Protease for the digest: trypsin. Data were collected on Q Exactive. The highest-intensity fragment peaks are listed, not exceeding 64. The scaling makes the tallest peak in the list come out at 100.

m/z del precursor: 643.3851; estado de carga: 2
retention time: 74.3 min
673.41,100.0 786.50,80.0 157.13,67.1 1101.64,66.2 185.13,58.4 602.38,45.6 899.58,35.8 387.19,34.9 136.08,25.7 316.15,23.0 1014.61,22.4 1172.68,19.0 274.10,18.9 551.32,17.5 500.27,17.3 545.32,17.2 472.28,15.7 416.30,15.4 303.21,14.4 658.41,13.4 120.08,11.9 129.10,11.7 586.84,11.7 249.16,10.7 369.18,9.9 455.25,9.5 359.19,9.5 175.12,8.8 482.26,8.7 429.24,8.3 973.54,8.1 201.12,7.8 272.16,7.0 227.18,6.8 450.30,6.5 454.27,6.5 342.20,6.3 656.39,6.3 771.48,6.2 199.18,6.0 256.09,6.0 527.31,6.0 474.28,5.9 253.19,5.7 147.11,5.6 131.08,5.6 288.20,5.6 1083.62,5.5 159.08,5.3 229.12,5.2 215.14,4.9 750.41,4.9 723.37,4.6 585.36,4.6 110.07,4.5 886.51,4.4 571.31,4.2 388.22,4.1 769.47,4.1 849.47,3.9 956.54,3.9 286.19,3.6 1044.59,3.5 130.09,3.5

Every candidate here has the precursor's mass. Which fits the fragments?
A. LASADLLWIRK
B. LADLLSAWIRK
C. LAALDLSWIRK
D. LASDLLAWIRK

It's D: LASDLLAWIRK. Per candidate, the matched b and y ions number 12 for A, 10 for B, 9 for C and 17 for D.

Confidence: 99%
Labelled peaks: {"129.10": "y1-18", "130.09": "y1-17", "131.08": "internal AS-28", "147.11": "y1", "157.13": "a2", "159.08": "internal AS", "185.13": "b2", "199.18": "internal LL-28", "201.12": "internal DL-28", "227.18": "internal LL", "229.12": "internal DL", "256.09": "internal ASD-18", "272.16": "b3", "274.10": "internal ASD", "286.19": "y2-17", "303.21": "y2", "316.15": "internal SDL", "342.20": "internal DLL", "359.19": "a4", "369.18": "b4-18", "387.19": "b4", "416.30": "y3", "429.24": "internal SDLL", "450.30": "y7^2+", "472.28": "a5", "482.26": "b5-18", "500.27": "b5", "527.31": "internal AWIR", "551.32": "y9^2+", "585.36": "y4-17", "586.84": "y10^2+", "602.38": "y4", "656.39": "y5-17", "673.41": "y5", "769.47": "y6-17", "786.50": "y6", "899.58": "y7", "1014.61": "y8", "1083.62": "y9-18", "1101.64": "y9", "1172.68": "y10"}